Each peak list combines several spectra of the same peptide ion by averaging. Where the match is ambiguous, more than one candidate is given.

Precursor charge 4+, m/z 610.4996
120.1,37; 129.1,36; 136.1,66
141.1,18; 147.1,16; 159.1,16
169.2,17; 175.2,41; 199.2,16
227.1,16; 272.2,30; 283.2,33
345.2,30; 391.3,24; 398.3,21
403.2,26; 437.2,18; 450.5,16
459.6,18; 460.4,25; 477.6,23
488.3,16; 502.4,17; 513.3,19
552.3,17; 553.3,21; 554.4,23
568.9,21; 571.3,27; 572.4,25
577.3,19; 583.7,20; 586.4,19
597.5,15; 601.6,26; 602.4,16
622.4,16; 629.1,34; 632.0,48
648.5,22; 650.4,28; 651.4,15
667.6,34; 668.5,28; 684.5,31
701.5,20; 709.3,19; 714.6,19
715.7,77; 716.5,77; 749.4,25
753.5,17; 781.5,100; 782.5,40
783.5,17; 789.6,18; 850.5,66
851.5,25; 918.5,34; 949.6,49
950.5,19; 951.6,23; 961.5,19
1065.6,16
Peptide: YFDC[+57.0215]EM[+15.9949]FPANDDHPSHDVAR, probability 99%
Monoisotopic mass: 2437.9692 Da
Explained intensity: 38%
Bond coverage: 11 of 19
Order not shown by the fragments: Y1-M6, N10-D12, V18-A19
Labelled peaks: y1 (175.2) | y3 (345.2) | y4 (460.4) | y5 (597.5) | y6 (684.5) | y7 (781.5) | y7²⁺ (391.3) | y8 (918.5) | y11²⁺ (632.0) | y12²⁺ (667.6) | y13²⁺ (715.7) | y14²⁺ (789.6) | a2 (283.2) | a3 (398.3) | imm F (120.1) | imm Y (136.1) | y7 M+1 (782.5)

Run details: Sample source (organism): Zea mays. Fragmentation = HCD. MS2 resolution: low (0.5 m/z tolerance).